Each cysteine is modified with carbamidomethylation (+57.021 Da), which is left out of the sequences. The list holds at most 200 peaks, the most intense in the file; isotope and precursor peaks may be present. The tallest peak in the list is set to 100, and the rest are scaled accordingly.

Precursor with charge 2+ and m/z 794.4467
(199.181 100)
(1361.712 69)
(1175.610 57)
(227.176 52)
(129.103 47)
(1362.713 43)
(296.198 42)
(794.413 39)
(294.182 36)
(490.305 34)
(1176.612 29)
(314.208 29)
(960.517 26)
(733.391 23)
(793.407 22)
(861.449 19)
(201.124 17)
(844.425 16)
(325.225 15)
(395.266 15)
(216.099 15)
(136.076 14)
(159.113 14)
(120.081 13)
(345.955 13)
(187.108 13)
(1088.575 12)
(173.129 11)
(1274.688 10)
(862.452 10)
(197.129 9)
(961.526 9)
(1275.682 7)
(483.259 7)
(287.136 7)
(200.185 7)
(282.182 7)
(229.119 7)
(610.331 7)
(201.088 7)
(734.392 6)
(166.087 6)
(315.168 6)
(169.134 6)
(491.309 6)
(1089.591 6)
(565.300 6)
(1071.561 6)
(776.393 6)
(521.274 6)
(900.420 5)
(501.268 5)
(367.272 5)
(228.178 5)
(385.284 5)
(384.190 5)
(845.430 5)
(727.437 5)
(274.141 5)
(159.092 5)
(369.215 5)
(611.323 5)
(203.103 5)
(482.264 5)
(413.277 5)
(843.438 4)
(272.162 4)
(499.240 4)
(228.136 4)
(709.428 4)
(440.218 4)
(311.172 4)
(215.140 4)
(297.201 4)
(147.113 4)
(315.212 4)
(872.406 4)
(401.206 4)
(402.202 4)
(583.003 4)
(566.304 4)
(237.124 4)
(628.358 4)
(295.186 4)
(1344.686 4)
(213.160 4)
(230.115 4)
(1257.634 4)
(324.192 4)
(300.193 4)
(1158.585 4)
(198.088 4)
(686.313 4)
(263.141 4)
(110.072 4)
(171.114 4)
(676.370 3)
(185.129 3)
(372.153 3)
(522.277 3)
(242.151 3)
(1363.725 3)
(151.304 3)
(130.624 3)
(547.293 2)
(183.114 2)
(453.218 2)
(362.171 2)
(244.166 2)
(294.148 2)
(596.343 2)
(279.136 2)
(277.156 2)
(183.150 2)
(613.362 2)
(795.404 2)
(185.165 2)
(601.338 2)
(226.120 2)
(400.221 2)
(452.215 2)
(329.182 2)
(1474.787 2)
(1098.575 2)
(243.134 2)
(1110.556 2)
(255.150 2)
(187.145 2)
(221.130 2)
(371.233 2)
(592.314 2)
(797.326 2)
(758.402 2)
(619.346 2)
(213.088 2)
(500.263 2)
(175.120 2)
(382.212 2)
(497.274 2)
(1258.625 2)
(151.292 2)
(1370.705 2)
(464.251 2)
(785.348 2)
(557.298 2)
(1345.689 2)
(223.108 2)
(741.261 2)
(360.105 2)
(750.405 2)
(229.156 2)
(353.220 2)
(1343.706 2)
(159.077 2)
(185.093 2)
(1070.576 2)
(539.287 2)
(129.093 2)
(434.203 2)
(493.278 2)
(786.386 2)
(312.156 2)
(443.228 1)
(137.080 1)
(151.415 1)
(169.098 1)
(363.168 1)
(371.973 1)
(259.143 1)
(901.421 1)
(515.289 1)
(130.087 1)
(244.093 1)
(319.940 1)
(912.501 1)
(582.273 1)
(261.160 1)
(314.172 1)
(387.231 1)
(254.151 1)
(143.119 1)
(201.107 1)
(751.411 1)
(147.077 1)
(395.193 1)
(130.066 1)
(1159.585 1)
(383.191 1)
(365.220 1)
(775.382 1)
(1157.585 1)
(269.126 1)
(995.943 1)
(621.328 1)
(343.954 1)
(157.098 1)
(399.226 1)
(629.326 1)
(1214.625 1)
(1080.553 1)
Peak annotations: 166.09 y1, 294.18 y2, 490.31 y4, 619.35 y5, 676.37 y6, 733.39 y7, 861.45 y8, 960.52 y9, 1088.58 y10, 1175.61 y11, 1274.69 y12, 1361.71 y13, 1474.79 y14, 227.18 b2, 314.21 b3, 413.28 b4, 727.44 b7, 1098.58 b11, 277.16 y2-NH3, 601.34 y5-H2O, 843.44 y8-H2O, 844.43 y8-NH3, 1070.58 y10-H2O, 1158.59 y11-NH3, 629.33 y12-NH3²⁺, 1343.71 y13-H2O, 1344.69 y13-NH3, 296.20 b3-H2O, 395.27 b4-H2O, 709.43 b7-H2O, 199.18 a2, 385.28 a4, 159.11 int(SV-CO), 169.10 int(SV-H2O), 169.13 int(PV-CO), 173.13 int(IS-CO), 183.11 int(IS-H2O), 187.11 int(SV), 197.13 int(PV), 198.09 int(SQ-H2O), 201.12 int(IS), 216.10 int(SQ), 228.14 int(QV), 244.09 int(GGE), 274.14 int(SVS), 282.18 int(ISV-H2O), 300.19 int(ISV), 315.17 int(VSQ), 325.23 int(PVK), 372.15 int(QGGE), 383.19 int(GEPV), 402.20 int(SVSQ), 443.23 int(SQVQ), 120.08 F immonium, 200.19 a2 M+1, 228.18 b2 M+1, 295.19 y2 M+1, 297.20 b3-H2O M+1, 315.21 b3 M+1, 491.31 y4 M+1, 734.39 y7 M+1, 845.43 y8-NH3 M+1, 862.45 y8 M+1, 961.53 y9 M+1, 1159.59 y11-NH3 M+1, 1176.61 y11 M+1, 1275.68 y12 M+1, 1345.69 y13-NH3 M+1, 1362.71 y13 M+1, 1363.73 y13 M+2
Shortlist:
* IISVSQVQGGEPVKF (99%)
Modifications: none
Elemental formula: C72H118N18O22
Backbone bonds with an ion: 13 of 14
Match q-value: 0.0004
Observed mass: 1586.879 Da
Peptide ends: one end was not made by the enzyme
Residues whose order the peaks leave open: P12-V13

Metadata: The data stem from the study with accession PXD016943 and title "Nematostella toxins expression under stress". Taxonomy: Nematostella vectensis. Conditions of this sample: material: whole polyps (3 females pooled); strain: North Carolina population; treatment: control (20 °C, normal conditions). Cleavage enzyme: trypsin. Mass spectrometer: Q Exactive. Fragmentation method: HCD.